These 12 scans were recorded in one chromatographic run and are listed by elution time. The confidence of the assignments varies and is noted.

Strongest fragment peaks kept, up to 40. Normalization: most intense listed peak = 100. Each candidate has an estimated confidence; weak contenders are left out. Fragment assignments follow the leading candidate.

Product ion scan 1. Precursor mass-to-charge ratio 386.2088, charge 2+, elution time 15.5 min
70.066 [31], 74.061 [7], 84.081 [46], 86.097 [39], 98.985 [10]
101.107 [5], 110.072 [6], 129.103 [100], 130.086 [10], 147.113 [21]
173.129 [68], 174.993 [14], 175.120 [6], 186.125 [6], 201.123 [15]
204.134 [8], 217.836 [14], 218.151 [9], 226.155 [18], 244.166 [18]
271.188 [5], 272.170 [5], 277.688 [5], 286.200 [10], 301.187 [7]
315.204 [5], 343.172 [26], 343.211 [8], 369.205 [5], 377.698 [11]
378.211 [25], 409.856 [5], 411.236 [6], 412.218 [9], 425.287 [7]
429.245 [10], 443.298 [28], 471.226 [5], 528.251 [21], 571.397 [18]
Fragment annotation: 70.066 imm P | 84.081 imm K-17 | 101.107 imm K | 129.103 y1-18 | 130.086 y1-17 | 147.113 y1 | 226.155 y2-18 | 244.166 y2 | 301.187 y3 | 343.172 b3 | 377.698 precursor-17(2+) | 411.236 y4-18 | 412.218 y4-17 | 429.245 y4 | 471.226 b4 | 528.251 b5
ID: RADQGPK (high)
Neutral mass: 770.403 Da

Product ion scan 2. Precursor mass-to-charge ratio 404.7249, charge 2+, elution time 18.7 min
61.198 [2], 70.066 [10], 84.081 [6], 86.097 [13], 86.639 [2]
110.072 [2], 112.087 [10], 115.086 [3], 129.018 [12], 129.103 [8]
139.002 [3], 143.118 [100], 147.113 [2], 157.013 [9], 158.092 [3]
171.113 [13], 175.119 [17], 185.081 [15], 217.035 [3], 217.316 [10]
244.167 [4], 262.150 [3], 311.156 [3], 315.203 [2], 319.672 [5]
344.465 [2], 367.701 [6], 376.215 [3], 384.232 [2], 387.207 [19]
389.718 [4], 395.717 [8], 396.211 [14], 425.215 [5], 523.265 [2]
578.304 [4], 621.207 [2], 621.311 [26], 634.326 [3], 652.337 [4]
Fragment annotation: 86.097 imm L/I | 112.087 imm R-17 | 143.118 a2 | 158.092 y1-17 | 171.113 b2 | 175.119 y1 | 262.150 y2 | 311.156 y5-17(2+) | 319.672 y5(2+) | 367.701 y6-17(2+) | 376.215 y6(2+) | 384.232 b4 | 395.717 precursor-18(2+) | 396.211 precursor-17(2+) | 425.215 y3 | 621.311 y5-17 | 634.326 b6
ID: GIGRYSR (fairly high)
Source protein: Large ribosomal subunit protein eL6 (Rpl6, P47911)
Neutral mass: 807.435 Da

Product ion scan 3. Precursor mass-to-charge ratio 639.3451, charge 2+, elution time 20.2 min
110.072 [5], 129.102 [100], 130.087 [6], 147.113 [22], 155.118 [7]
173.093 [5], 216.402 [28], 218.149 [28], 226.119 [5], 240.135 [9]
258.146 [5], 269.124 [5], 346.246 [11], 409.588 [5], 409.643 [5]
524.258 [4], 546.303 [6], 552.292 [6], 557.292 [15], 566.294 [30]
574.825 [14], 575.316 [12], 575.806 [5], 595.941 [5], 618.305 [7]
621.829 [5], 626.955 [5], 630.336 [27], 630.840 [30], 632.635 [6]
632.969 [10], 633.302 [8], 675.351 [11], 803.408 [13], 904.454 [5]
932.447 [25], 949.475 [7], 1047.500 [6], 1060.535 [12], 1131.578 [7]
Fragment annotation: 129.102 y1-18 | 130.087 y1-17 | 147.113 y1 | 218.149 y2 | 240.135 int(EK-18) | 258.146 int(EK) | 269.124 b2-17 | 346.246 y3 | 546.303 b4 | 557.292 b9-18(2+) | 566.294 b9(2+) | 574.825 y9(2+) | 630.336 precursor-18(2+) | 630.840 precursor-18(2+) 13C | 675.351 b5 | 803.408 b6 | 904.454 a7 | 932.447 b7 | 1060.535 b8 | 1131.578 b9
ID: ERFIEQEKAK (high)
Source protein: Plectin (Plec, Q9QXS1)
Neutral mass: 1276.676 Da

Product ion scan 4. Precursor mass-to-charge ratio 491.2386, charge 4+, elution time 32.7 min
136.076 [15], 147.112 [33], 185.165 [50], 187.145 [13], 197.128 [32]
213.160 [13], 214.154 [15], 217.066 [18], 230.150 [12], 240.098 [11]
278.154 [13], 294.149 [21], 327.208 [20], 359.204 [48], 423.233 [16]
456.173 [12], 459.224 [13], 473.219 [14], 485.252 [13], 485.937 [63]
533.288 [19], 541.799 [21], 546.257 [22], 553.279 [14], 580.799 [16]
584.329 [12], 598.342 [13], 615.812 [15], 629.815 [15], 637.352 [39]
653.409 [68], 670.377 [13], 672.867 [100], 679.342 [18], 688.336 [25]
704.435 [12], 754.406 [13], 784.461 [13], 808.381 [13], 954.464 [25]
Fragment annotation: 359.204 y3 | 459.224 y13(3+) | 546.257 y10(2+) | 553.279 y5 | 679.342 y13-18(2+) | 688.336 y13(2+) | 954.464 y9
ID: GSGTNGIGNIHSGAWGHPSR (fairly high)
Source protein: Trinucleotide repeat-containing gene 6C protein (Tnrc6c, Q3UHC0)
Neutral mass: 1960.925 Da

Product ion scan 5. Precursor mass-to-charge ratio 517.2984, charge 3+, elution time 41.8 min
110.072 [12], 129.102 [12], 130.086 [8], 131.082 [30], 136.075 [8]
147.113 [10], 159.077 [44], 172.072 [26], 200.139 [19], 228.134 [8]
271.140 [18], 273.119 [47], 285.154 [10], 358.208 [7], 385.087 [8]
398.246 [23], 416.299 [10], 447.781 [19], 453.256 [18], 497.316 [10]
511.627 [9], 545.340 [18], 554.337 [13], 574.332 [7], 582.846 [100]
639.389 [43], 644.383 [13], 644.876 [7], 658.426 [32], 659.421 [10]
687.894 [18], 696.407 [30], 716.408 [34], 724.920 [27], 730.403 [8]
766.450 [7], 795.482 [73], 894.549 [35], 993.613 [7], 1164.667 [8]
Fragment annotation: 110.072 imm H | 129.102 y1-18 | 130.086 y1-17 | 131.082 a2 | 147.113 y1 | 159.077 b2 | 172.072 int(GN) | 200.139 y3-17(2+) | 228.134 int(NL) | 271.140 int(GNV) | 273.119 b3 | 285.154 int(GNL) | 398.246 y6(2+) | 416.299 y3 | 447.781 y7(2+) | 497.316 y8(2+) | 511.627 precursor-17(3+) | 545.340 y4 | 554.337 y9(2+) | 574.332 y10-17(2+) | 582.846 y10(2+) | 639.389 y11(2+) | 658.426 y5 | 687.894 y12-17(2+) | 696.407 y12(2+) | 716.408 y13-17(2+) | 724.920 y13(2+) | 795.482 y6 | 894.549 y7 | 993.613 y8
ID: TGNLGNVVHIERLK (high)
Source protein: Ribosomal protein eL22-like 1 (Rpl22l1, Q9D7S7)
Neutral mass: 1548.873 Da

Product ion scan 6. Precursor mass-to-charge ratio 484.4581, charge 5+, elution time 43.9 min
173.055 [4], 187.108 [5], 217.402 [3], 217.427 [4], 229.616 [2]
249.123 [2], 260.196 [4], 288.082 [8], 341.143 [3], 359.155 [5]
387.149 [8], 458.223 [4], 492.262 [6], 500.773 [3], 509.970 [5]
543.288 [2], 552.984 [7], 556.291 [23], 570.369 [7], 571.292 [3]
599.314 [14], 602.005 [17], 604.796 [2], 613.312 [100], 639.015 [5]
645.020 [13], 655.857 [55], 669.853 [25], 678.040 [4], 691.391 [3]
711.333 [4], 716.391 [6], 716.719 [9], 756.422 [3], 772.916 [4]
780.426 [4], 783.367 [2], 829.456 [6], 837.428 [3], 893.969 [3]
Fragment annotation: 260.196 y2 | 359.155 a4 | 387.149 b4 | 509.970 y14(3+) | 552.984 y15(3+) | 570.369 y10(2+) | 602.005 y16(3+) | 645.020 y17(3+) | 678.040 y18(3+) | 716.391 y19(3+) | 716.719 y19(3+) 13C
ID: VGDDVEFEVSSDRRTGKPIAIK (fairly high)
Source protein: Cold shock domain-containing protein E1 (Csde1, Q91W50)
Neutral mass: 2417.254 Da

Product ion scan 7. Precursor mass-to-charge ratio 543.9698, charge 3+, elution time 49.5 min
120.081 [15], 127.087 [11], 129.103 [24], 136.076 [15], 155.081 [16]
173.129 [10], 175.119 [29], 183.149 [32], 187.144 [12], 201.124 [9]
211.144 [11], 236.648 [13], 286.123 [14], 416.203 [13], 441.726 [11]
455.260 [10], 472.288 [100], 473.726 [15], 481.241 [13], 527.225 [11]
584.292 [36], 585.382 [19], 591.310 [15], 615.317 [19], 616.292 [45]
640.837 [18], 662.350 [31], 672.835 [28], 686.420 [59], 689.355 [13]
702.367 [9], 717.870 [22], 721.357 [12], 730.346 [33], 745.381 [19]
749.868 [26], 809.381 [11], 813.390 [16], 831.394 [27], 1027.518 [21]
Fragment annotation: 173.129 int(LS-28) | 175.119 y1 | 183.149 int(IP-28) | 201.124 int(LS) | 211.144 int(IP) | 236.648 y4(2+) | 416.203 b8(2+) | 455.260 y4-17 | 472.288 y4 | 585.382 y5 | 615.317 b6 | 686.420 y6 | 730.346 b7 | 813.390 b8-18 | 831.394 b8 | 1027.518 b10-18
ID: RTSQAADTLTIPLSR (high)
Source protein: HECT domain E3 ubiquitin protein ligase 4 (Hectd4, E9Q2E4)
Neutral mass: 1628.888 Da
Further peaks fit a co-eluting peptide: MGPLGLDHM(ox)ASSIER [z=3] - 286.123 b3 | 591.310 y5 | 662.350 y6 | 809.381 y7

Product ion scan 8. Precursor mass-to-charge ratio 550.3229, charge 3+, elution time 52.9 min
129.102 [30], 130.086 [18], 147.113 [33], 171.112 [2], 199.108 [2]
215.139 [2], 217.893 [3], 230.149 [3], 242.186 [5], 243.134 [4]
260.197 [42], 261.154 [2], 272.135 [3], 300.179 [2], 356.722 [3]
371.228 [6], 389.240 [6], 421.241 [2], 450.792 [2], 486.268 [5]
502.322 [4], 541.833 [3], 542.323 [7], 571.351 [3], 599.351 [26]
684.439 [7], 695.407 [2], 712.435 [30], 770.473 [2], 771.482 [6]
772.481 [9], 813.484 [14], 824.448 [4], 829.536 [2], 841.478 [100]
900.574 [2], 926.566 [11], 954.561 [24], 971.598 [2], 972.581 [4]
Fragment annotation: 129.102 y1-18 | 130.086 y1-17 | 147.113 y1 | 215.139 y4-17(2+) | 242.186 b2 | 300.179 b5(2+) | 356.722 b6(2+) | 371.228 b3 | 421.241 b7(2+) | 486.268 b4 | 571.351 a5 | 599.351 b5 | 684.439 a6 | 695.407 b6-17 | 712.435 b6 | 813.484 a7 | 824.448 b7-17 | 841.478 b7
ID: KLEDLLEKSFSLVK (fairly high)
Source protein: Negative elongation factor B (Nelfb, Q8C4Y3)
Neutral mass: 1647.947 Da

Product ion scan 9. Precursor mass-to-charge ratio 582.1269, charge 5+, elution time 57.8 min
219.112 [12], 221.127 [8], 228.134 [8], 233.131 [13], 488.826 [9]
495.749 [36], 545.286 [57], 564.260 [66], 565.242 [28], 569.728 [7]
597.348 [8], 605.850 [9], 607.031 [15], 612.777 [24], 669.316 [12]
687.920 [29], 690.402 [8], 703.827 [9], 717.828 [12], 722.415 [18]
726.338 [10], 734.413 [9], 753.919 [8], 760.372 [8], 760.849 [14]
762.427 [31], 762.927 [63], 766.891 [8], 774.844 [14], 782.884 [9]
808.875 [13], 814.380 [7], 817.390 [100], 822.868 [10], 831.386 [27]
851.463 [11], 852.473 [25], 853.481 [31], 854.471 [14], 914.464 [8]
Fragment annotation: 488.826 y8(2+) | 545.286 b5 | 607.031 y16(3+) | 687.920 y12(2+) | 766.891 b14(2+)
ID: MISGRPAM(ox)DIPPIHPGMIPPKPLIRR (low); M(ox)ISGRPAMDIPPIHPGMIPPKPLIRR (very low)
Neutral mass: 2905.598 Da

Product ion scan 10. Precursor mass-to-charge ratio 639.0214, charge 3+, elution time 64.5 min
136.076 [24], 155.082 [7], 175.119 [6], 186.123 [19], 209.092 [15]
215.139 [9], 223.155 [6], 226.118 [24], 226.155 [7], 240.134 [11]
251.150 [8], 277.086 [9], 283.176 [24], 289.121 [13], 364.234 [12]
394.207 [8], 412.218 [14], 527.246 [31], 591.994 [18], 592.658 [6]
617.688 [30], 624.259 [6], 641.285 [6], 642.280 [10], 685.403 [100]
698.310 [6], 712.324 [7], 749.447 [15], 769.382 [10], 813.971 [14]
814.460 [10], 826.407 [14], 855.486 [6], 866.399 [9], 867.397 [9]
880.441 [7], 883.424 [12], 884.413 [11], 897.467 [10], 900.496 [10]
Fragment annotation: 175.119 y1 | 289.121 b2 | 591.994 y15(3+) | 617.688 precursor-64(3+) | 685.403 y12(2+) | 749.447 y13(2+) | 813.971 y14(2+)
ID: (ac)-VM(ox)EKPSPLLVGREFVR (fairly high)
Neutral mass: 1914.042 Da

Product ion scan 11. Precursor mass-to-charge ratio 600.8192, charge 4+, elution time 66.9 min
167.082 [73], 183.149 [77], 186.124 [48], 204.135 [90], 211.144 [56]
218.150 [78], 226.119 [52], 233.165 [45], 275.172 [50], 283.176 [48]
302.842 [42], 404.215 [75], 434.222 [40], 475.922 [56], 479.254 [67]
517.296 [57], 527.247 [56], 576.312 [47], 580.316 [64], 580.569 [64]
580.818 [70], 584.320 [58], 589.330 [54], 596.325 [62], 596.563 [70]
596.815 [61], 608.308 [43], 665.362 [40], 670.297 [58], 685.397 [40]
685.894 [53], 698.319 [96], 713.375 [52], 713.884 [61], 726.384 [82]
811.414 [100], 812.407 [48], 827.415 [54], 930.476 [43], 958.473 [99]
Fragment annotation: 183.149 int(PL-28) | 186.124 y2-18 | 204.135 y2 | 211.144 int(PL) | 275.172 y3 | 475.922 y13(3+) | 479.254 b8-18(2+) | 576.312 y11-64(2+) | 584.320 b10-18(2+) | 589.330 y6 | 596.325 precursor-18(4+) | 596.563 precursor-17(4+) | 596.815 precursor-17(4+) 13C | 608.308 y11(2+) | 698.319 b6-17 | 713.375 y13(2+) | 713.884 b12(2+) | 726.384 y7 | 811.414 b7-17 | 958.473 b8-17
ID: QMLGERLFPLIQTM(ox)HSNLAGK (fairly high)
Source protein: Polyadenylate-binding protein (Pabpc4, Q6PHQ9)
Neutral mass: 2399.248 Da

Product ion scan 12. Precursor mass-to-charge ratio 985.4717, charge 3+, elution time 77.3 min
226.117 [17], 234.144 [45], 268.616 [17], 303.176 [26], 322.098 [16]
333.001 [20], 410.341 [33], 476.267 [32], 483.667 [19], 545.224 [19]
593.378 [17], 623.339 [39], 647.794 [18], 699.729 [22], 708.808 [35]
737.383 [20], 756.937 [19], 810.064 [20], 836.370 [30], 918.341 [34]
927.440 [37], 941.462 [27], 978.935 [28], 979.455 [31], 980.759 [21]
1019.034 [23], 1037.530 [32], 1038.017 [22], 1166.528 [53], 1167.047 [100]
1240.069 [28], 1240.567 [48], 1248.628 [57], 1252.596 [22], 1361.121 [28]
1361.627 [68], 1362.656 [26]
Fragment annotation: 234.144 y2 | 476.267 y4 | 545.224 b5 | 623.339 y5 | 708.808 b13(2+) | 836.370 b16(2+) | 918.341 b8 | 978.935 b19(2+) | 979.455 precursor-18(3+) | 1019.034 y19(2+) | 1166.528 b22(2+) | 1240.069 b23(2+) | 1240.567 b23(2+) 13C | 1361.121 b25(2+) | 1361.627 b25(2+) 13C | 1362.656 y25-17(2+)
ID: GRSEDEEDLGTARPSAPSTLFDFLESK (fairly high)
Source protein: Tudor domain-containing protein 3 (Tdrd3, Q91W18)
Neutral mass: 2953.393 Da

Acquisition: The sample was obtained from Mus musculus. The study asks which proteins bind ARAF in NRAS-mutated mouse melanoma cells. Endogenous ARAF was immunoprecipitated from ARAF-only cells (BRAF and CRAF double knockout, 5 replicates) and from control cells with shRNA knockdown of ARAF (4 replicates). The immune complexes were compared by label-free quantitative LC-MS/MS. Sample conditions: strain: NRAS-mutated mouse melanoma cells; material: cultured melanoma cells; medium: HAM F-12 with 10% fetal bovine serum; extract: anti-ARAF immunoprecipitation, on-bead tryptic digest. Digestion enzyme: trypsin. Fragmentation was carried out by HCD, with Q Exactive HF-X as the instrument.